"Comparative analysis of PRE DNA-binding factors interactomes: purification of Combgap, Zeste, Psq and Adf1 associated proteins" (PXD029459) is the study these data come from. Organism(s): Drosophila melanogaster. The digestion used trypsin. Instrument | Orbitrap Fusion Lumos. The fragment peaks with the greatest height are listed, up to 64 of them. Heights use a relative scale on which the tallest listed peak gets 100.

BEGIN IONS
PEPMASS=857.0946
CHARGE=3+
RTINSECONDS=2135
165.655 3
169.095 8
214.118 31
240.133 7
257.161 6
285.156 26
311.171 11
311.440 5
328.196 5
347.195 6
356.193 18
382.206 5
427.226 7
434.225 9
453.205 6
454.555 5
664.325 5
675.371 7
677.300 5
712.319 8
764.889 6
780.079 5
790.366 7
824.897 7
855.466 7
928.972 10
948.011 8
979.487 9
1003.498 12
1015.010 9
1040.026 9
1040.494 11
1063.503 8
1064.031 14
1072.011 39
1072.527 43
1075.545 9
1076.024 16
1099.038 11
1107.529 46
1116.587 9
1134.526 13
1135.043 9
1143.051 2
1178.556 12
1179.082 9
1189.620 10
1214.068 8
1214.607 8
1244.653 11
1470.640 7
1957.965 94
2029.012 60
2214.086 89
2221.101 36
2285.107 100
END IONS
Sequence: AAAAAANATM[+15.9949]INTHQINVDQISAEK
Chance of being right: 0.99
Precursor mass error: +0.7 ppm | Matched intensity: 68% | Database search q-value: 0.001 | Source protein: Regulatory protein zeste (z, P09956) | Position in protein: 252-276 | Cleavage: one end was not made by the enzyme | Residues the ladder does not order: M10-H14, N17-D19, Q20-I21, A23-K25
Annotated peaks: y21 at 2285.107; y17 at 1957.965; y20 at 2214.086; y18 at 2029.012; y20(2+) at 1107.529; y19(2+) at 1072.011; b3 at 214.118; b4 at 285.156; b5 at 356.193; y9 at 1003.498; y20-NH3(2+) at 1099.038; y11 at 1244.653; y16(2+) at 928.972; y17(2+) at 979.487; y10 at 1116.587; y19-CH4SO(2+) at 1040.026; y20-CH4SO(2+) at 1075.545; y18(2+) at 1015.010; y4 at 434.225; y19-NH3(2+) at 1063.503; b6 at 427.226; y6 at 675.371; a4 at 257.161; y3 at 347.195; a5 at 328.196; y21(2+) at 1143.051